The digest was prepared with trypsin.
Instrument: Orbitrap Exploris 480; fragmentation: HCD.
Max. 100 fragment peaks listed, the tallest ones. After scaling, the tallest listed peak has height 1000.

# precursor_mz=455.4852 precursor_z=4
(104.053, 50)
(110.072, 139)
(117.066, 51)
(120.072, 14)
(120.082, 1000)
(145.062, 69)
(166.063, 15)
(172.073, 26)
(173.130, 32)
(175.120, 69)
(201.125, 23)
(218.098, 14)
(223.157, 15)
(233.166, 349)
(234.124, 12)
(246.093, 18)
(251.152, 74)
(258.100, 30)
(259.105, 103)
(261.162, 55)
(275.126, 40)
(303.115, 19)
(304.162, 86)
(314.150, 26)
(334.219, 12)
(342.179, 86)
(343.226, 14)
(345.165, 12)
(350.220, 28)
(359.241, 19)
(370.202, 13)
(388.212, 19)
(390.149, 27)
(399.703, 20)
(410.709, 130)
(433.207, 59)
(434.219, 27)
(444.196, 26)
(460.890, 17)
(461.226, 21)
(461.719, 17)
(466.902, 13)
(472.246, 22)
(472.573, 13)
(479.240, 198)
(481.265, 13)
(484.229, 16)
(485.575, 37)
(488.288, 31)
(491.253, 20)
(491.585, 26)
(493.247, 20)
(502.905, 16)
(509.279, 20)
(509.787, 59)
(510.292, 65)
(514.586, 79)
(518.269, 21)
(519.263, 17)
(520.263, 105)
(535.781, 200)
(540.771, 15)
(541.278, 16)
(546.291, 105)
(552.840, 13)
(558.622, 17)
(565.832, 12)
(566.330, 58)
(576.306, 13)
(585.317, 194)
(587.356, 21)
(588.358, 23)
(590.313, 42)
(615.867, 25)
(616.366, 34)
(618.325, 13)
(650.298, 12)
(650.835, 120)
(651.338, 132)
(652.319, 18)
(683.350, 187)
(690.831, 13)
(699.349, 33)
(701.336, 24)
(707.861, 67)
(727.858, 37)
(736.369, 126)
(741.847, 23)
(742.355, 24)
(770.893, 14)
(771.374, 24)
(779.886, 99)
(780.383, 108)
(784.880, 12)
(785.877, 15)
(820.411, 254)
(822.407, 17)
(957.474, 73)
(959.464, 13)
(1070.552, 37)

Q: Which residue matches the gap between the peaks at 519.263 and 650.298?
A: Peak-to-peak difference 131.035; matches methionine (M), residue mass 131.040.

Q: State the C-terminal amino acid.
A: Arginine, i.e. R.

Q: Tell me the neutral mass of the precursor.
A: With 1.00728 as the proton mass, (m/z − 1.00728) × 4 = 1817.912 Da.

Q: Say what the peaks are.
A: 120.082 [F immonium] | 233.166 [a2] | 820.411 [y6] | 535.781 [y8 2+] | 479.240 [y7 2+] | 585.317 [y9 2+] | 683.350 [y5] | 110.072 [H immonium] | 651.338 [y10 2+ isotope] | 410.709 [y6 2+] | 736.369 [y12 2+] | 650.835 [y10 2+] | 780.383 [y13 2+ isotope] | 520.263 [y13 3+] | 546.291 [y4] | 259.105 [internal SGN] | 779.886 [y13 2+] | 304.162 [y2] | 342.179 [y5 2+] | 251.152 [internal LH] | 957.474 [y7] | 175.120 [y1] | 145.062 [internal SG] | 707.861 [y11 2+] | 433.207 [y3] | 261.162 [b2] | 117.066 [internal SG-CO] | 104.053 [M immonium] | 275.126 [internal HH] | 727.858 [y12-NH3 2+] | 1070.552 [y8] | 699.349 [y11-NH3 2+] | 173.130 [internal LS-CO] | 350.220 [internal VLH] | 390.149 [internal SGNM] | 172.073 [internal GN] | 491.585 [y12 3+ isotope] | 771.374 [y13-NH3 2+] | 201.125 [internal LS] | 472.246 [y11 3+] | 491.253 [y12 3+] | 388.212 [internal LHH] | 303.115 [internal GNM] | 246.093 [internal NM] | 519.263 [b5] | 223.157 [internal LH-CO] | 218.098 [internal NM-CO] | 576.306 [y9-H2O 2+] | 481.265 [internal MVLH] | 650.298 [b6]

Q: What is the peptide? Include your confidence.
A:
  FLSGNMVLHHHLEER | 99%

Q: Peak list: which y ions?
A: y1, y2, y3, y4, y5, y6, y7, y8, y9, y10, y11, y12 and y13.

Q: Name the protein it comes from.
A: Glycine acetyltransferase (C3Y92_01700, A0A4V0YQE5, Solidesulfovibrio carbinolicus), residues 81 to 95.

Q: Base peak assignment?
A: The ion observed at m/z 120.082 is F immonium. It represents the immonium ion of phenylalanine.

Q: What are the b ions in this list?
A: b2, b5 and b6.